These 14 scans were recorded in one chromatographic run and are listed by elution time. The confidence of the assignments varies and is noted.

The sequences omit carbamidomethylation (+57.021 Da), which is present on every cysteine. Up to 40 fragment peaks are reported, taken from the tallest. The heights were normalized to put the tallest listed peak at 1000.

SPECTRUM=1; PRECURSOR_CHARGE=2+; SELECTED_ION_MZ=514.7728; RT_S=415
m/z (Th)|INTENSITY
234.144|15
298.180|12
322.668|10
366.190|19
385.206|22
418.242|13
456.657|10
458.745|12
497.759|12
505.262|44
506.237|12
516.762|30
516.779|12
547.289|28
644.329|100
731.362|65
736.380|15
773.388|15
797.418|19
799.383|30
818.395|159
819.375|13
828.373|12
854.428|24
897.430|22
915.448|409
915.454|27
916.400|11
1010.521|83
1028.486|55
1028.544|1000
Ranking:
1) LPSSPEKDR, 99%
Marked peaks: 418.242 y3; 547.289 y4; 644.329 y5; 322.668 y5^2; 731.362 y6; 366.190 y6^2; 818.395 y7; 915.454 y8; 298.180 b3; 385.206 b4; 854.428 b8; 897.430 y8-H2O; 1028.544 precursor

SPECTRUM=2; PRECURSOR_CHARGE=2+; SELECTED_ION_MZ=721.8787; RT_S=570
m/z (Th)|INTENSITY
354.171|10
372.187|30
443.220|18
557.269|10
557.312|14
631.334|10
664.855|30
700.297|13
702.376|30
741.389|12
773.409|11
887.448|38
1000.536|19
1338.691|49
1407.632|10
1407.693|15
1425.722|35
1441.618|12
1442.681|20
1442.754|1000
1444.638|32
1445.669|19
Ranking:
1) NKEALNAAEANVAK, 90%
Marked peaks: 631.334 y6; 702.376 y7; 773.409 y8; 887.448 y9; 1000.536 y10; 664.855 y13^2; 372.187 b3; 443.220 b4; 741.389 b7; 354.171 b3-H2O; 1442.754 precursor

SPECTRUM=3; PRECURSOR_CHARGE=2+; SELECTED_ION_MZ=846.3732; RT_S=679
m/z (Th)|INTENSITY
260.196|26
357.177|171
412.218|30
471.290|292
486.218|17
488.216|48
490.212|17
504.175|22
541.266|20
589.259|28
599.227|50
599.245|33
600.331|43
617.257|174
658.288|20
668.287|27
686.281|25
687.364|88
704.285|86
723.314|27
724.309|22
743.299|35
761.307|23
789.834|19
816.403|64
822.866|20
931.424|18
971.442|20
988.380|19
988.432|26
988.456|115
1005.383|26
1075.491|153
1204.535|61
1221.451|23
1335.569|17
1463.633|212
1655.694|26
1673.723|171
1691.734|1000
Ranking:
1) LDQMESGDESEPGGLK, 99%
Marked peaks: 260.196 y2; 471.290 y5; 600.331 y6; 687.364 y7; 816.403 y8; 931.424 y9; 988.456 y10; 1075.491 y11; 1204.535 y12; 1335.569 y13; 668.287 y13^2; 1463.633 y14; 789.834 y15^2; 357.177 b3; 488.216 b4; 617.257 b5; 704.285 b6; 761.307 b7; 1005.383 b9; 1221.451 b11; 971.442 y10-NH3; 486.218 y10-NH3^2; 723.314 y14-H2O^2; 599.245 b5-H2O; 686.281 b6-H2O; 743.299 b7-H2O; 589.259 a5; 1691.734 precursor; 504.175 int. DQME

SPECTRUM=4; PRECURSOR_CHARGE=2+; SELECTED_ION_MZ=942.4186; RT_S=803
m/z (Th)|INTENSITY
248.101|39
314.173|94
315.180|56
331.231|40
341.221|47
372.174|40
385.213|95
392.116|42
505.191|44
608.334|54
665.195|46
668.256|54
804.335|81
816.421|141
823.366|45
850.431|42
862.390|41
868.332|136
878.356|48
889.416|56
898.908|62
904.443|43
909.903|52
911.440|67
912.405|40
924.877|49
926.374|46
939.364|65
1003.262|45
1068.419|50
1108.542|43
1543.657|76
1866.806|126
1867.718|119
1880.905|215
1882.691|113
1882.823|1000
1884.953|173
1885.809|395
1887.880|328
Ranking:
1) YLDM[Oxidation]EAEAEPISTDAGR, 90%
Marked peaks: 816.421 y8; 804.335 y15^2; 668.256 b5; 868.332 b7; 939.364 b8; 1068.419 b9

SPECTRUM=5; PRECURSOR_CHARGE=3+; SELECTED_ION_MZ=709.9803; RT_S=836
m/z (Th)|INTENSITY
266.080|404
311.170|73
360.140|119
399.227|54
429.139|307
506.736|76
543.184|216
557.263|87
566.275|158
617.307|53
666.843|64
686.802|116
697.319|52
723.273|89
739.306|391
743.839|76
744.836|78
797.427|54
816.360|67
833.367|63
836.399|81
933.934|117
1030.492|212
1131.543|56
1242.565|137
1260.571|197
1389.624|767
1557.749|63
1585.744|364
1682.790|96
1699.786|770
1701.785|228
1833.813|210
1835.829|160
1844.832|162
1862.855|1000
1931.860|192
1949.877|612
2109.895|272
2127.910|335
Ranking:
1) ESHPHDITITEEPVNYSC, 99%
Marked peaks: 266.080 y2; 429.139 y3; 543.184 y4; 739.306 y6; 816.360 b7; 1030.492 b9; 1131.543 b10; 566.275 b10^2; 1260.571 b11; 1389.624 b12; 743.839 b13^2; 1585.744 b14; 1699.786 b15; 1862.855 b16; 1949.877 b17; 557.263 b10-H2O^2; 1242.565 b11-H2O; 1844.832 b16-H2O; 1931.860 b17-H2O; 1557.749 a14; 2127.910 precursor; 311.170 int. PVN; 360.140 int. TEE

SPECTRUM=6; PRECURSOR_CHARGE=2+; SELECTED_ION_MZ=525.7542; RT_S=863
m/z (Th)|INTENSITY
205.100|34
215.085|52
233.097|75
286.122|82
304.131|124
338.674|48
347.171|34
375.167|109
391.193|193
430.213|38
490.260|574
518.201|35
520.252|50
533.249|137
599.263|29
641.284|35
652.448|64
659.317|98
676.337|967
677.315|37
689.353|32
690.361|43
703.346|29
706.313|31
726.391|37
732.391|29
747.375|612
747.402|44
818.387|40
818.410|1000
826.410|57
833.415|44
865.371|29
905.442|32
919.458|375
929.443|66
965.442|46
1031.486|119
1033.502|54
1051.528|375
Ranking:
1) MTAAWVTDR, 99%
Marked peaks: 391.193 y3; 490.260 y4; 676.337 y5; 338.674 y5^2; 747.375 y6; 818.410 y7; 919.458 y8; 233.097 b2; 304.131 b3; 375.167 b4; 659.317 y5-NH3; 215.085 b2-H2O; 286.122 b3-H2O; 205.100 a2; 347.171 a4

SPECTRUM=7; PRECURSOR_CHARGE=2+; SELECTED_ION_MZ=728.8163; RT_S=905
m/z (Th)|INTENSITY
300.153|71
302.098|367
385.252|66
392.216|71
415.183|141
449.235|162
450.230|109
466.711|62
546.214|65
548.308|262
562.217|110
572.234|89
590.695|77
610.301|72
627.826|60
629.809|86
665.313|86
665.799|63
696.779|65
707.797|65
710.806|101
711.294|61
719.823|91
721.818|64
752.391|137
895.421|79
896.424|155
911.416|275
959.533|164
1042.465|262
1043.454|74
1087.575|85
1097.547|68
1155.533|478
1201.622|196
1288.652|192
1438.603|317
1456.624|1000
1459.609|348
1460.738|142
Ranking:
1) DGEIMDTM[Oxidation]VGASSK, 60%
2) DGEIM[Oxidation]DTMVGASSK, 30%
The peaks do not settle the modification site.
Marked peaks, assuming the first: 392.216 y4; 449.235 y5; 548.308 y6; 911.416 y9; 1042.465 y10; 1155.533 y11; 302.098 b3; 415.183 b4; 546.214 b5; 719.823 precursor-H2O^2; 1456.624 precursor

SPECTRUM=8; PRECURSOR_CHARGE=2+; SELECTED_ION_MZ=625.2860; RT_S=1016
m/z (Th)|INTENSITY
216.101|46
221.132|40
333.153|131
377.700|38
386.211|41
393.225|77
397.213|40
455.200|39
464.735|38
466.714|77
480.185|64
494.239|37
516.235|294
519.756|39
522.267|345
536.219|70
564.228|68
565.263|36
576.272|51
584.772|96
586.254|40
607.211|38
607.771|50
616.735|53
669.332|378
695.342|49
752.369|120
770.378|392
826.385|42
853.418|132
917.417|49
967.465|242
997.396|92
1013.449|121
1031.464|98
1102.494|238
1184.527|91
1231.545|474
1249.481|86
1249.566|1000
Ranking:
1) FANM[Oxidation]TFEAFR, 99%
Marked peaks: 393.225 y3; 522.267 y4; 669.332 y5; 770.378 y6; 917.417 y7; 1031.464 y8; 516.235 y8^2; 1102.494 y9; 333.153 b3; 480.185 b4; 752.369 y6-H2O; 853.418 y7-CH4SO; 967.465 y8-CH4SO; 1013.449 y8-H2O; 1249.566 precursor

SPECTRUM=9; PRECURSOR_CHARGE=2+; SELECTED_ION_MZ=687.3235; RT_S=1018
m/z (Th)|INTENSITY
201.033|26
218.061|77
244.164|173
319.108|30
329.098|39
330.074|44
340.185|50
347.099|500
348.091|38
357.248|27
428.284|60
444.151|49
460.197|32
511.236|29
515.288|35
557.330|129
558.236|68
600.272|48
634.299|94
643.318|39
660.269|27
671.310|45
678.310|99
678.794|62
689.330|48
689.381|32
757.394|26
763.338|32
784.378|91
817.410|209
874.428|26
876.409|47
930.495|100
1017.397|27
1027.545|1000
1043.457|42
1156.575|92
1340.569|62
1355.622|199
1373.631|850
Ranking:
1) CGEPLEMEALPK, 99%
Marked peaks: 244.164 y2; 357.248 y3; 428.284 y4; 557.330 y5; 817.410 y7; 930.495 y8; 1027.545 y9; 1156.575 y10; 218.061 b2; 347.099 b3; 444.151 b4; 1017.397 b9; 319.108 a3; 678.310 precursor-H2O^2; 1373.631 precursor; 340.185 int. EPL

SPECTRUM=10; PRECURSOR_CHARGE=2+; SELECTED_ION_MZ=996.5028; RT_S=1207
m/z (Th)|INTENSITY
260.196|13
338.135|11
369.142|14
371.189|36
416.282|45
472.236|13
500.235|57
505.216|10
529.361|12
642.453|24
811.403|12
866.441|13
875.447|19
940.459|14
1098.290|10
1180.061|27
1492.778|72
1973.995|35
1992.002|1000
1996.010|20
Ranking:
1) LEQEPEWDGHELIGVLK, 90%
Marked peaks: 260.196 y2; 416.282 y4; 529.361 y5; 642.453 y6; 1492.778 y13; 811.403 y14^2; 875.447 y15^2; 371.189 b3; 500.235 b4; 866.441 y15-H2O^2; 472.236 a4; 1992.002 precursor

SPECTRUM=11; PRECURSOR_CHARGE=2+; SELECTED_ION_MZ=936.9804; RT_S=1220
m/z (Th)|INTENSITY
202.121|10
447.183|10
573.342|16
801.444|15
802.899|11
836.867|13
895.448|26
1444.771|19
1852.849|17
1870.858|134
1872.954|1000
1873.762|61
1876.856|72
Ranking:
1) GWANPKPGTYLDILGDR, 60%
Marked peaks: 573.342 y5; 801.444 y7; 1444.771 y13; 1872.954 precursor

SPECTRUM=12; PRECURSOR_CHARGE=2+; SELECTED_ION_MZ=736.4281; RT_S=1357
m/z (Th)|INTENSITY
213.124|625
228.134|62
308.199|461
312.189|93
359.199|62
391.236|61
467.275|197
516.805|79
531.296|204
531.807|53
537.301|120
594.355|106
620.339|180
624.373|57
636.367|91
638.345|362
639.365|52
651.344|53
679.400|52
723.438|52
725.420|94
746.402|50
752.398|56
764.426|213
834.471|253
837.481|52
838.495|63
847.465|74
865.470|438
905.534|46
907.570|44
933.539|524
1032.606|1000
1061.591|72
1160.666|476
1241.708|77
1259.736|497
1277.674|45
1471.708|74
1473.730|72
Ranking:
1) LTPQVYLLDPKGK, 90%
Marked peaks: 933.539 y8; 467.275 y8^2; 1032.606 y9; 516.805 y9^2; 1160.666 y10; 312.189 b3

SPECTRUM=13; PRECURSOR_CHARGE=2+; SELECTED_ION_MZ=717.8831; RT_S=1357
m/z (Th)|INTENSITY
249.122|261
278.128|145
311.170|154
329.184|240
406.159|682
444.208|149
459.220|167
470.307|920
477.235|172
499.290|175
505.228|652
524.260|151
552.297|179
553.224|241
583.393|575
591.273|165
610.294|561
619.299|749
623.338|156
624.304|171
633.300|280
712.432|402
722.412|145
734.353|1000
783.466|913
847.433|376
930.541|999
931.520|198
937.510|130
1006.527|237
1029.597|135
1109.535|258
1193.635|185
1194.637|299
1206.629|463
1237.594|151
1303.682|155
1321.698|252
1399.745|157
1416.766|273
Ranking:
1) FEEVFAEIPVVR, 99%
Marked peaks: 470.307 y4; 583.393 y5; 712.432 y6; 783.466 y7; 930.541 y8; 1029.597 y9; 406.159 b3; 505.228 b4; 249.122 a2; 477.235 a4
Likely interfering peptide: LQSVADVVAYIEK (2+), giving 329.184 b3; 552.297 y4; 623.338 y5; 1193.635 y11; 1321.698 y12

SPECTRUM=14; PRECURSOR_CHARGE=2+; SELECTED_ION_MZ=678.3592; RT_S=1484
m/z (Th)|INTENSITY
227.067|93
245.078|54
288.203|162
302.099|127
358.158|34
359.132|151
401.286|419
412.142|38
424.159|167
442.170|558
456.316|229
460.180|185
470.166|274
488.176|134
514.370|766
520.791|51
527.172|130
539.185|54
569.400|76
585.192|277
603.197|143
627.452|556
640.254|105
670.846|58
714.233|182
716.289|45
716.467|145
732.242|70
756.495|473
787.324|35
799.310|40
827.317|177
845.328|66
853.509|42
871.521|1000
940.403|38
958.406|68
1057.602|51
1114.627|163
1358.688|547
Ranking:
1) [Gln->pyro-Glu]-QGAGDDIFIPIVK, 90%
Marked peaks: 456.316 y4; 569.400 y5; 716.467 y6; 412.142 b5; 527.172 b6; 640.254 b7; 787.324 b8

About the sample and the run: Source species: Akkermansia muciniphila ATCC BAA-835. Sample details: strain: ATCC BAA-835; treatment: monoculture; medium: BHI base medium; material: cell pellet; time: 24 h. Protease for the digest: trypsin. Measured on timsTOF Pro.